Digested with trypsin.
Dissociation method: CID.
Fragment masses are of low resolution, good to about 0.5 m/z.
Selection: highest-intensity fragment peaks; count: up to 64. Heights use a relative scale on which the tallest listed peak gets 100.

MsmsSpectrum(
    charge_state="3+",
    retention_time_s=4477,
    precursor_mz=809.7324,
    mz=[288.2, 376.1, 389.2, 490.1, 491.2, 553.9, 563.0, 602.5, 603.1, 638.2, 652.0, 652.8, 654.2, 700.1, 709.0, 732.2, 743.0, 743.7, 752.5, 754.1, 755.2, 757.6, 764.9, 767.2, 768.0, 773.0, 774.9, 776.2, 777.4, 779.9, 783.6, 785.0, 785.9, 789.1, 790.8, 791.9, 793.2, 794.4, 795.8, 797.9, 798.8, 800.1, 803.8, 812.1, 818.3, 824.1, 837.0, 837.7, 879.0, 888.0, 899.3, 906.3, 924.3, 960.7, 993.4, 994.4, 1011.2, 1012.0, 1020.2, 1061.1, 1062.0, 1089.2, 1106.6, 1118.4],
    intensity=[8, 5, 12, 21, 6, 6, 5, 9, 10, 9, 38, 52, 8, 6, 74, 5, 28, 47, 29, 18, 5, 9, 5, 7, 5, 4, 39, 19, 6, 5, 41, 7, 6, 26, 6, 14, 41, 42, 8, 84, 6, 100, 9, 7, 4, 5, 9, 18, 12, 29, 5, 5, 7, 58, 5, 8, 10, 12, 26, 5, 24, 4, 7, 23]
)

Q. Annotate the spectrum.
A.
288.2  y2 +IR
389.2  y3 +T
490.1  y4 +T
754.1  y6 +TY
924.3  y8 +LG
774.9  b4
1089.2  b7 +PGC(+57.02)
652.0  b9++ +DV
709.0  b10++ +L
752.5  b11++ +S
837.7  b13++ +LG
888.0  b14++ +T
1020.2  b16++ +YT
906.3  y8-H2O
994.4  y9-NH3
879.0  b14-H2O++
603.1  y11-H2O++ or b8++
1011.2  y9 or b16-H2O++
803.8  prec-H2O+++
491.2  y4 isotope
755.2  y6 isotope

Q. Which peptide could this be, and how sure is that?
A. (+229.16)-QQEC(+57.02)PGC(+57.02)DVLSLGTYTTIR
Assignment confidence: secure

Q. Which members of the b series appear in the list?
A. b4, b7, b9, b10, b11, b13, b14 and b16.

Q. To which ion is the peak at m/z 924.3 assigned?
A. Identity of m/z 924.3: y8 - the last 8 residues (LGTYTTIR), charge 1+.

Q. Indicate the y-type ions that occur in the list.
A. y2, y3, y4, y6 and y8.